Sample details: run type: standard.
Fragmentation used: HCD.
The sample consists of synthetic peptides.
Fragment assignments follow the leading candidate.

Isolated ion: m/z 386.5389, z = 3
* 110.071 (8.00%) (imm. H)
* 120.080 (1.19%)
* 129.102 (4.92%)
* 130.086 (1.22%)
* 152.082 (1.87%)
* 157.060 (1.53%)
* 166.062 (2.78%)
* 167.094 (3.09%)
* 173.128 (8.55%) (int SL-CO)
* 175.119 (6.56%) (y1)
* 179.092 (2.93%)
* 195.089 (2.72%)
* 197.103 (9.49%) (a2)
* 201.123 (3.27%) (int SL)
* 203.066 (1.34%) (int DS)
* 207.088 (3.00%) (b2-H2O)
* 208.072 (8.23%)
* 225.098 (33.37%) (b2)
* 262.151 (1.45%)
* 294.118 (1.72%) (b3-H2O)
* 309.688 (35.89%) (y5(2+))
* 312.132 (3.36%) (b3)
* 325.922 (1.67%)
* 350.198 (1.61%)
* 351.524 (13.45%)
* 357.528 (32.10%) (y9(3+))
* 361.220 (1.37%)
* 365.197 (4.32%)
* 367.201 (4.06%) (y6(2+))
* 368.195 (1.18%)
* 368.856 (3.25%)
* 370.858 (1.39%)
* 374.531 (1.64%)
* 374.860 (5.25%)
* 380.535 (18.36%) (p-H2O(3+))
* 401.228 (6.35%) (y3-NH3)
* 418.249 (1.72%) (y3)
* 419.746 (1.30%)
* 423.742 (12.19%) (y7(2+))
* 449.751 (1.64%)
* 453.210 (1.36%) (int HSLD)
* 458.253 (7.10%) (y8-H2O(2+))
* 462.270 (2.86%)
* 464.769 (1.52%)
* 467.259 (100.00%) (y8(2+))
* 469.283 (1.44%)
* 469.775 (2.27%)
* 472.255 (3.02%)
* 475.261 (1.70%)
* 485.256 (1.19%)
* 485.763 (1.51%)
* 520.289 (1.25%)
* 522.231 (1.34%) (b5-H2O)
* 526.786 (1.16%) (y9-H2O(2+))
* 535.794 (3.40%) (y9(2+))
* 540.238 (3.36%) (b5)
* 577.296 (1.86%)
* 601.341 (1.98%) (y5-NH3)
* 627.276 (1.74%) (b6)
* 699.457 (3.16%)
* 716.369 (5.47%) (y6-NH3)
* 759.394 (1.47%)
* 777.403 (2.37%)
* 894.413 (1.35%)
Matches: {"SHSLDSLSRR": "99%"}
Monoisotopic mass: 1156.5949 Da | Cleavages seen: 8 of 9 | Residues whose order the peaks leave open: S8-R9